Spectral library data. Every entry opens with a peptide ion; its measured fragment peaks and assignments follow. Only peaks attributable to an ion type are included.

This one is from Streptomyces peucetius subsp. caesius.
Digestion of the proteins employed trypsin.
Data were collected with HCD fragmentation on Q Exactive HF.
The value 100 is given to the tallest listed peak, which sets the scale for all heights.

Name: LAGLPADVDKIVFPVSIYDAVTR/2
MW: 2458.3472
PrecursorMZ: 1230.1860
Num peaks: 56
169.097 7 int PA
171.113 2 int GL
175.119 9 y1
183.150 2 int LP-28
185.129 18 b2
211.144 2 int LP
242.150 55 b3
244.129 3 int DK
259.141 2 y2-17
268.165 3 int GLP
276.167 5 y2
282.182 2 int LPA
284.124 42 int PAD
339.202 5 int AGLP
375.235 3 y3
383.192 19 int PADV
397.206 2 int LPAD
446.272 61 y4
456.279 3 int VDKI
498.220 46 int PADVD
561.301 5 y5
620.338 3 b7-18
626.315 34 int PADVDK
638.352 6 b7
709.425 6 a8
719.409 2 b8-18
724.359 8 y6
737.422 6 b8
804.456 3 y14^2+
837.440 4 y7
852.456 7 b9
924.482 12 y8
980.548 8 b10
1023.553 4 y9
1053.067 19 y19^2+
1065.624 4 a11
1075.616 12 b11-18
1093.624 19 b11
1103.568 2 y10-17
1109.603 2 y20^2+
1120.601 100 y10
1138.115 4 y21^2+
1192.695 18 b12
1221.657 4 p-17^2+
1250.636 3 y11-17
1267.669 86 y11
1339.759 11 b13
1366.739 93 y12
1479.821 44 y13
1607.913 25 y14
1722.941 29 y15
1822.029 14 y16
1937.036 6 y17
2014.081 3 b19
2088.115 2 y19-17
2105.109 26 y19
Conf.: firm, 99%

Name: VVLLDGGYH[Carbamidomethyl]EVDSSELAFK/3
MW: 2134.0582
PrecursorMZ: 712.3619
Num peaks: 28
147.113 18 y1
171.149 100 a2
175.072 3 int SS
185.165 7 int VL-28
199.144 77 b2
199.179 21 int LL-28
213.160 8 int VL
215.102 5 int VD
227.176 8 int LL
243.133 4 int EL
294.182 28 y2
312.227 18 b3
342.201 6 int LLD
358.153 4 int YH[Carbamidomethyl]
365.220 14 y3
478.299 7 y4
659.815 6 y11^2+
660.316 8 y11^2+ isotope
769.862 4 y13^2+
781.406 9 y7
798.364 13 y14^2+
855.889 20 y15^2+
896.427 5 y8
912.418 12 y16^2+
968.963 15 y17^2+
995.500 10 y9
1124.554 10 y10
1318.631 8 y11
Conf.: good, 85%

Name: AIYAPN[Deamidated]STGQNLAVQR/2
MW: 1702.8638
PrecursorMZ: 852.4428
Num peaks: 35
136.076 74 immonium Y
141.102 4 int AP-28
157.134 25 a2
169.097 4 int AP
175.119 20 y1
185.129 36 b2
207.113 7 int YA-28
213.087 10 int PN[Deamidated]
228.134 2 int NL
235.108 9 int YA
282.106 2 int PN[Deamidated]S-18
284.123 3 int APN[Deamidated]
300.119 5 int PN[Deamidated]S
330.181 3 b3-18
348.192 58 b3
391.235 5 a4
401.168 2 int PN[Deamidated]ST
402.247 6 y3
419.229 8 b4
473.285 14 y4
586.368 8 y5
634.323 5 y12-18^2+
634.816 6 y12-17^2+
643.329 87 y12^2+
678.848 7 y13^2+
700.409 5 y6
885.494 16 y8
986.538 15 y9
1073.572 32 y10
1171.583 4 y11-17
1188.595 25 y11
1267.643 11 y12-18
1268.624 9 y12-17
1285.652 100 y12
1356.683 5 y13
Conf.: firm, 99%

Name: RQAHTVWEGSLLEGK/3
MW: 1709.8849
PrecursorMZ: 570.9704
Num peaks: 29
129.103 59 y1-18
130.087 30 y1-17
147.113 22 y1
159.092 56 immonium W
186.122 11 y2-18
204.134 35 y2
247.135 57 b4^2+
258.144 19 int GSL
285.167 9 b2
288.654 100 b5-18^2+
297.658 66 b5^2+
315.166 21 y3-18
333.181 13 y3
338.187 18 b3-18
347.194 11 b6^2+
356.205 18 b3
446.260 14 y4
493.263 35 b4
504.751 15 b8^2+
533.266 15 b9^2+
550.284 16 y10-18^2+
559.348 11 y5
567.775 19 b10-18^2+
594.309 18 b5
665.380 12 a6
693.377 32 b6
703.393 36 y7
832.434 22 y8
1018.522 20 y9
Conf.: firm, 99%

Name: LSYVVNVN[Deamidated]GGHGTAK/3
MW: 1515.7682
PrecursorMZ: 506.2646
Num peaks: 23
110.072 13 immonium H
129.103 24 y1-18
130.086 9 y1-17
136.076 100 immonium Y
147.113 12 y1
173.129 21 a2
183.113 9 b2-18
201.124 15 b2
313.188 8 int VVN
346.177 10 b3-18
350.171 7 int SYV
376.219 6 y4
478.236 3 y10^2+
513.277 5 y5
570.304 4 y6
627.326 15 y7
724.338 7 y8-18
742.349 44 y8
841.416 13 y9
937.448 4 y10-18
938.440 4 y10-17
955.459 13 y10
1054.532 7 y11
Conf.: firm, 99%